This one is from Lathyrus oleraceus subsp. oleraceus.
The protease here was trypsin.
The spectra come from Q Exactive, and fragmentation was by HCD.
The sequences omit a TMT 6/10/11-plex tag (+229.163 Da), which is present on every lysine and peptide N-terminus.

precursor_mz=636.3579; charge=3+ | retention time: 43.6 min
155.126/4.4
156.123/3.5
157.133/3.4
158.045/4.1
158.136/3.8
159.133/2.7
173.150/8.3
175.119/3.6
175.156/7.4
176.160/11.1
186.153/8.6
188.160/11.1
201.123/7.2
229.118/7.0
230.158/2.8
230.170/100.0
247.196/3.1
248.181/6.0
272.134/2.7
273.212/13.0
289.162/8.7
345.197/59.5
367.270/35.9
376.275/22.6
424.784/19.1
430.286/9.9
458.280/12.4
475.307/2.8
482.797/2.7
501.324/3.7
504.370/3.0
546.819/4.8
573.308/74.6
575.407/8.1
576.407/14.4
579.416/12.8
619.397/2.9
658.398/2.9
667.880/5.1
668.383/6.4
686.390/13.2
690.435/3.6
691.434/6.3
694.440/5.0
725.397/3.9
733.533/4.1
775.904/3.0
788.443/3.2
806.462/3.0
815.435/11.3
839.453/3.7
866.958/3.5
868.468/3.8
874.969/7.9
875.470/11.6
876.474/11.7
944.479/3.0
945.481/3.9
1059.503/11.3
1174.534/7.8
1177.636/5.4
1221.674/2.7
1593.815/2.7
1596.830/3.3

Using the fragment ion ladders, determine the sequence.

The precursor at m/z 636.3579 with charge 3+ has a neutral mass of 1906.052 Da.

Series: y; read from: C-terminus; start: water plus a proton (19.018):
y1 376.275: +357.257 = K(+229.16)
y2 733.533: +357.258 = K(+229.16)
y(n) 1221.674: +488.141 = a gap, left open
From the end of the y ladder to the whole peptide (MH+): 685.39 = a gap, left open

b series (read from the N-terminus; start 1.007, a proton):
b1 345.197: +344.190 = D with the terminal +229.16
b2 458.280: +113.083 = L/I
b3 573.308: +115.028 = D
b4 686.390: +113.082 = L/I
b5 815.435: +129.045 = E
b6 944.479: +129.044 = E
b7 1059.503: +115.024 = D
b8 1174.534: +115.031 = D
Between the last b ion and the whole peptide (MH+ - H2O): 714.51 = a gap consistent with K(+229.16) + K(+229.16)

DIDIEEDDKK, calculated mass 1906.050 Da, is the peptide that was matched. These steps cannot tell L from I.

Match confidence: 0.99
Ions assigned: int. ID-28 201.123, int. ID 229.118, intact tag 230.170, b1 345.197, y2^2+ 367.270, y1 376.275, y3^2+ 424.784, a2 430.286, b2 458.280, y5^2+ 546.819, b3 573.308, a4 658.398, y7^2+ 667.880, b4-18 668.383, b4 686.390, y8^2+ 725.397, y2 733.533, b5 815.435, b6 944.479, b7 1059.503, b8 1174.534, y6 1221.674